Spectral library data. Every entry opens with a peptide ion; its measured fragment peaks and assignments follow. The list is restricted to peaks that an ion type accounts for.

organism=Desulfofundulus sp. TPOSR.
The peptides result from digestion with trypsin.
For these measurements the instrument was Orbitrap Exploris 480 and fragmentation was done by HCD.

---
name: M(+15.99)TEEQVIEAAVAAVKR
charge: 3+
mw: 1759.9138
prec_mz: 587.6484
peakList:
  102.06: 200  # immonium E
  175.12: 302  # y(1)
  215.14: 304  # internal IE-CO
  221.10: 165  # a(2)
  243.14: 226  # internal IE
  249.09: 267  # b(2)
  357.74: 122  # y(7)^2
  393.25: 150  # y(8)^2
  402.29: 116  # y(3)
  457.78: 138  # y(9)^2
  473.32: 428  # y(4)
  514.32: 311  # y(10)^2
  544.36: 1000  # y(5)
  563.86: 144  # y(11)^2
  581.65: 111  # parent-H2O^3
  635.23: 264  # b(5)
  643.43: 677  # y(6)
  714.46: 537  # y(7)
  716.30: 199  # b(6)-H2O
  734.31: 478  # b(6)
  756.92: 159  # y(14)^2
  785.50: 618  # y(8)
  807.45: 118  # y(15)^2
  914.55: 922  # y(9)
  1027.62: 430  # y(10)
ID confidence: 0.99

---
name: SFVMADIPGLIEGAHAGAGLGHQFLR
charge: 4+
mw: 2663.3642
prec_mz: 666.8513
peakList:
  104.05: 75  # immonium M
  110.07: 83  # immonium H
  120.08: 96  # immonium F
  155.08: 135  # internal PG
  175.12: 71  # y(1)
  203.12: 150  # internal VM-CO
  207.11: 613  # a(2)
  231.12: 84  # internal VM
  235.11: 688  # b(2)
  268.17: 206  # internal IPG
  318.11: 405  # internal MAD
  334.18: 333  # b(3)
  417.18: 88  # internal VMAD
  431.20: 59  # internal MADI
  632.34: 113  # y(12)^2
  634.35: 855  # y(19)^3
  696.37: 137  # y(14)^2
  757.42: 102  # y(6)
  760.90: 260  # y(15)^2
  817.44: 197  # y(16)^2
  873.98: 83  # y(17)^2
  874.48: 107  # y(17)^2 iso1
  902.49: 208  # y(18)^2
  927.53: 72  # y(8)
  942.51: 74  # y(19)-NH3^2
  951.02: 1000  # y(19)^2
  1055.58: 173  # y(10)
  1126.61: 141  # y(11)
  1263.68: 75  # y(12)
ID confidence: 0.99